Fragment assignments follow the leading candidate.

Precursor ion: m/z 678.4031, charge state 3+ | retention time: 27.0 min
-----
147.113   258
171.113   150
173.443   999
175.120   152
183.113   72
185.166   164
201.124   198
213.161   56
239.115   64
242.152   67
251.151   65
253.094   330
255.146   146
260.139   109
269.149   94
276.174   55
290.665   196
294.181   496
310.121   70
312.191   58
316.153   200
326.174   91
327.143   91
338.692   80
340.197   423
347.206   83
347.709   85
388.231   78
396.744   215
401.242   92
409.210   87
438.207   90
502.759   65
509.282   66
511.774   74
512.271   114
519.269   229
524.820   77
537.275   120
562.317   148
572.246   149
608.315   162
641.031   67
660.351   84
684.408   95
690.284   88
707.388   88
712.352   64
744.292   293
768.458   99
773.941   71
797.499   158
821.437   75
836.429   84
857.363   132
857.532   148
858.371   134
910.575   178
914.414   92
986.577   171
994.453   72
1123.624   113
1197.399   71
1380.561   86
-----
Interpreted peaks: 910.575 is b8+, 986.577 is y9+, 185.166 is a2+, 797.499 is b7+, 175.120 is y1+, 562.317 is y10++, 857.532 is y8+, 1123.624 is y10+, 684.408 is b6+, 773.941 is b14++, 213.161 is b2+
Candidate: LVRDSIIIHEGELAALKR (probable)
PTMs: none
Chemical formula: C90H157N27O26
Calculated mass: 2032.1793 Da
Precursor error: +4.0 ppm
Explained intensity: 16%
Bonds covered: 8 of 17
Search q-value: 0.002
Protein match: Translation initiation factor IF-2 (infB, Q18BH4)
Position in protein: 587-604
Species: Clostridioides difficile
Order not fixed by the main ion series: L1-V2, R3-I6, G11-A14, A15-K17

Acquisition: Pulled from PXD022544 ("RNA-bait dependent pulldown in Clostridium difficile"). Taxon: Clostridioides difficile 630. Sample details: strain: 630; material: cell lysate; extract: RNA-bait pull-down eluate (streptavidin beads). Proteolytic enzyme: trypsin. Spectra from Orbitrap Fusion, fragmentation method HCD.